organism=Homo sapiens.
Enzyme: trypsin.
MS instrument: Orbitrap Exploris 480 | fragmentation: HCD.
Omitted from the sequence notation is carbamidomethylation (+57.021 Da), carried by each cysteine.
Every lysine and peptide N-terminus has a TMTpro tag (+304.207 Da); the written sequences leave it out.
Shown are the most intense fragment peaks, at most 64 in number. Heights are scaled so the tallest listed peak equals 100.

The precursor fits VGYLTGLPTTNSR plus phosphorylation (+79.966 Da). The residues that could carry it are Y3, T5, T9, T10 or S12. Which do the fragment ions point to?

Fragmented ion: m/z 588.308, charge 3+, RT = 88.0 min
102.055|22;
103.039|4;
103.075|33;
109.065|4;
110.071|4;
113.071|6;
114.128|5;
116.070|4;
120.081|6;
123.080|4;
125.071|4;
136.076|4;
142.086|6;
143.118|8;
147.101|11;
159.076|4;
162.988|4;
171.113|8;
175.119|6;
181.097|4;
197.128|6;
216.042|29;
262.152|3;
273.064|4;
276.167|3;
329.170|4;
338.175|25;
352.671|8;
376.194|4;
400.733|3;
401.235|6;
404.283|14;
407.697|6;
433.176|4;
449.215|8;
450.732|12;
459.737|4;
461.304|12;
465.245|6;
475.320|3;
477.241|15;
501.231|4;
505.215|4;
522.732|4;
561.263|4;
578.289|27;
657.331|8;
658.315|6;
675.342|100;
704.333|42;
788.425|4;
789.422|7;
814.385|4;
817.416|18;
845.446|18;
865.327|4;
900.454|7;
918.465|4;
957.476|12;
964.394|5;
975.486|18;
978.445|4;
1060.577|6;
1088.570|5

ion(s): b3 at 704.333 and b4 at 817.416 | fits: Y3 | does not fit: T5. y5 at 578.289, y6 at 675.342 and b3 at 704.333 can be matched with the modification on Y3, but not with it on T9. y5 at 578.289, y6 at 675.342 and b3 at 704.333 will fit Y3 but will not fit T10. The location is Y3: VGY(ph)LTGLPTTNSR.

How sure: 99%
Assignments: 675.342: y6 | 704.333: b3 | 216.042: immonium Y(ph) | 578.289: y5 | 338.175: y6^2 | 845.446: y8 | 817.416: b4 | 975.486: b6 | 477.241: y4 | 404.283: b1 | 461.304: b2 | 957.476: b6-18 | 657.331: y6-18 | 171.113: int. GL | 143.118: int. GL-28 | 789.422: a4 | 900.454: b5-18 | 1060.577: a7 | 175.119: y1 | 658.315: y6-17 | 1088.570: b7 | 918.465: b5 | 136.076: immonium Y | 329.170: y6-18^2 | 501.231: int. PTTNS | 159.076: int. TG | 376.194: y3 | 561.263: y5-17 | 788.425: y7 | 262.152: y2